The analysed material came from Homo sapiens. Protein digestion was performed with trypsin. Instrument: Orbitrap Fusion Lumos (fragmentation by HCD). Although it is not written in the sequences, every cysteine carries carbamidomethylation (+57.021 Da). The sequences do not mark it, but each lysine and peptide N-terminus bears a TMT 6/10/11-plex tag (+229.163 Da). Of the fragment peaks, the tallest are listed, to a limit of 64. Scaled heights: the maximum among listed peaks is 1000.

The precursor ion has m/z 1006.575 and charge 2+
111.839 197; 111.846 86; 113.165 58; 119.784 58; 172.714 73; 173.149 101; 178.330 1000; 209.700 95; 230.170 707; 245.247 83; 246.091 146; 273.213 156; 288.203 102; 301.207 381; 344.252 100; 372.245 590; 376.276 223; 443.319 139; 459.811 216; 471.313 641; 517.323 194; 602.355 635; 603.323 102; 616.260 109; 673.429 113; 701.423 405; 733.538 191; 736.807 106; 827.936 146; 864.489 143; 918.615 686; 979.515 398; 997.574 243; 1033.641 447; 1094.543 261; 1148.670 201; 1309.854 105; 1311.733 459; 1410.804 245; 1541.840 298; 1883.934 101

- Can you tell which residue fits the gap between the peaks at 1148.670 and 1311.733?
  The separation is 163.063, consistent with tyrosine (Y) at residue mass 163.063.

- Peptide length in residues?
  12 amino acid residues.

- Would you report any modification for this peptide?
  Nope.

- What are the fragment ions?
  - y(1), 376.276
- y(2), 733.538
- y(4), 918.615
- y(5), 1033.641
- y(6), 1148.670
- y(7), 1311.733
- y(8), 1410.804
- y(9), 1541.840
- b(1), 301.207
- b(2), 372.245
- b(3), 471.313
- b(4), 602.355
- b(5), 701.423
- b(6), 864.489
- b(7), 979.515
- b(8), 1094.543
- a(1), 273.213
- a(2), 344.252
- a(3), 443.319
- a(5), 673.429
- prec-H2O++, 997.574
- cleaved tag, 230.170

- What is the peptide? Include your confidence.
  AAVMVYDDANKK (99%)

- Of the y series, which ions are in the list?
  y1, y2, y4, y5, y6, y7, y8 and y9.

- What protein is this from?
  Protein enabled homolog (ENAH, Q8N8S7), residues 11 to 22.